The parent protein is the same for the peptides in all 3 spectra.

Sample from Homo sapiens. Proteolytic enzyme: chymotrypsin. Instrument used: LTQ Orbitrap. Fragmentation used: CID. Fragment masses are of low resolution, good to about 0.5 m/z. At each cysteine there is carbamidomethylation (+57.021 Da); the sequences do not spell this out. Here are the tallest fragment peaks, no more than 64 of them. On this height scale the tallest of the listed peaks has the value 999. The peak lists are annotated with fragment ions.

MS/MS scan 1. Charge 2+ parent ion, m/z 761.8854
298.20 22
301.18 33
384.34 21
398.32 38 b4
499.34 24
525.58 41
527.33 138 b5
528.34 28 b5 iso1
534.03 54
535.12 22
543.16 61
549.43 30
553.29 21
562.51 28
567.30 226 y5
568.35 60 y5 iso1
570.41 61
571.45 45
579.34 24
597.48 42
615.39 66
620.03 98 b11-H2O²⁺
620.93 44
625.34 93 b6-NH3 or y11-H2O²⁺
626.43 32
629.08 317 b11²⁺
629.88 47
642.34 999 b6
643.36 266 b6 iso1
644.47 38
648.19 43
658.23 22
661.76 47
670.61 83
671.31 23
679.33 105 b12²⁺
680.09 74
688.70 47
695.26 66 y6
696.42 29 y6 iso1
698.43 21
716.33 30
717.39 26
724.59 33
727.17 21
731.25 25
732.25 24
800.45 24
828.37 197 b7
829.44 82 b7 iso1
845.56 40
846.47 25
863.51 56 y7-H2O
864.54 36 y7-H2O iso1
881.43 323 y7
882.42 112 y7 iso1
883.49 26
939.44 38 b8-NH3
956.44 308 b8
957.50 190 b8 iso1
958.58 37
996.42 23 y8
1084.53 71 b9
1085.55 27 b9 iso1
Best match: RVAAEDWKKGDTF
Reliability: 0.99

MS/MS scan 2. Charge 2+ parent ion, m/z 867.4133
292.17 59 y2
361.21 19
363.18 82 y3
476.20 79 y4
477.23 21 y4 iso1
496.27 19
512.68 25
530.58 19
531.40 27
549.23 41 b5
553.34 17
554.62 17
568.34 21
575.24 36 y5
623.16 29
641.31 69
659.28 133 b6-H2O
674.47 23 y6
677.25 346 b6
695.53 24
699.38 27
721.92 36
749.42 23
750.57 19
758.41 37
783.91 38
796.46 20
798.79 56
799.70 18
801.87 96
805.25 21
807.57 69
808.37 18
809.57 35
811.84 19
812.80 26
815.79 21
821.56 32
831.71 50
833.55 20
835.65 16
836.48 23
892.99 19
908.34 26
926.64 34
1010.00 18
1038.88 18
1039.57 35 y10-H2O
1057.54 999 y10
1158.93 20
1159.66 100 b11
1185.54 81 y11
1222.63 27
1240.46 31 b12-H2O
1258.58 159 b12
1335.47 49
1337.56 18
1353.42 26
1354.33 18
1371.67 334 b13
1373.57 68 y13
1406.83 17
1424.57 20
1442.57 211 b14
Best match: SLCSTQPDGNVVIACL
Reliability: 0.99

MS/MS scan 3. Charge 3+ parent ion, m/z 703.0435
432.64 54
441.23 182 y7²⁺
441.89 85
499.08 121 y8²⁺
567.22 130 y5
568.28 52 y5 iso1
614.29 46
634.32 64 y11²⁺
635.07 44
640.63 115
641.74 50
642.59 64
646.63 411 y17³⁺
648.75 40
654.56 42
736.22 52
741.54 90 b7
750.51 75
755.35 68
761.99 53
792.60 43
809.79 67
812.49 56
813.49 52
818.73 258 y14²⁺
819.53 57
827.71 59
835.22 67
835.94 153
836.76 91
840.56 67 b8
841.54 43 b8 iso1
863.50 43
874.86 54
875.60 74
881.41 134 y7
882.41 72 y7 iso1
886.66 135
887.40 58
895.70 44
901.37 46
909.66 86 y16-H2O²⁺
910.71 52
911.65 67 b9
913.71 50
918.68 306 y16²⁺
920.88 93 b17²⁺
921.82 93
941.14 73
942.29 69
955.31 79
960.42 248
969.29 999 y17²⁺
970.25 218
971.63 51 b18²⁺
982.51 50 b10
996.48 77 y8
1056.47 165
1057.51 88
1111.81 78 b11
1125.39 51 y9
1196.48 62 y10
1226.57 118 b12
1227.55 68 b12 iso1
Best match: AVTSILRVAAEDWKKGDTF
Reliability: 0.99

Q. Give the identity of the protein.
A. Immunoglobulin heavy constant alpha 1 (IGHA1, P01876).

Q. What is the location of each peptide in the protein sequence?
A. SLCSTQPDGNVVIACL (12-27), AVTSILRVAAEDWKKGDTF (293-311), RVAAEDWKKGDTF (299-311).

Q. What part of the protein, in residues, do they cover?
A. In residues: 35 of 398, or 9%.